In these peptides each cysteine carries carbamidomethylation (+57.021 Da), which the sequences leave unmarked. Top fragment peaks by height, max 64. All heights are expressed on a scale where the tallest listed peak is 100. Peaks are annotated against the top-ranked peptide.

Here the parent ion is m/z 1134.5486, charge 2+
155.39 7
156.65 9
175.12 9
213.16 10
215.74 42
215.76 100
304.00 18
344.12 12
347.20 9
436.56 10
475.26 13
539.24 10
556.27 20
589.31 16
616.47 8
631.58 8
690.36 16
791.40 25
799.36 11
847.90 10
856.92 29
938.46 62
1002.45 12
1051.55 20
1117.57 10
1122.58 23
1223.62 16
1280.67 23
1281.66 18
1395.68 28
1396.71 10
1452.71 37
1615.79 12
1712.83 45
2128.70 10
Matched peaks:
175.12 y1 +R
347.20 y3 +TA
475.26 y5 +GA
589.31 y6 +N
690.36 y7 +T
791.40 y8 +T
938.46 y9 +F
1051.55 y10 +I
1122.58 y11 +A
1223.62 y12 +T
1280.67 y13 +G
1395.68 y14 +N[Deamidated]
1452.71 y15 +G
1615.79 y16 +Y
1712.83 y17 +P
856.92 y17++
213.16 b2 +IV
556.27 b5 +NDN
847.90 y17-H2O++
539.24 b5-NH3
799.36 b7-NH3
344.12 int. NDN
Best candidate: IVNDNPYGN[Deamidated]GTAIFTTNGATAR (probable, 95%)
Molecular formula: C97H150N28O35
Calculated monoisotopic mass: 2267.0818 Da
Mass error: +0.4 ppm
Explained intensity: 63%
Cleavages seen: 16 of 21
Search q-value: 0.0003
From protein: Methylmalonate-semialdehyde/malonate-semialdehyde dehydrogenase [acylating], mitochondrial (ALDH6A1, Q07536)
Residues: 439-460
Observed mass: 2267.083 Da

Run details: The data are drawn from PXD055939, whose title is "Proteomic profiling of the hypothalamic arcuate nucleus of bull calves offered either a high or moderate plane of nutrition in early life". In terms of species, the sample is from Bos taurus. Sample conditions: material: hypothalamic arcuate nucleus. Protein digestion was performed with trypsin. Fragment spectra were generated by HCD and measured on Q Exactive HF.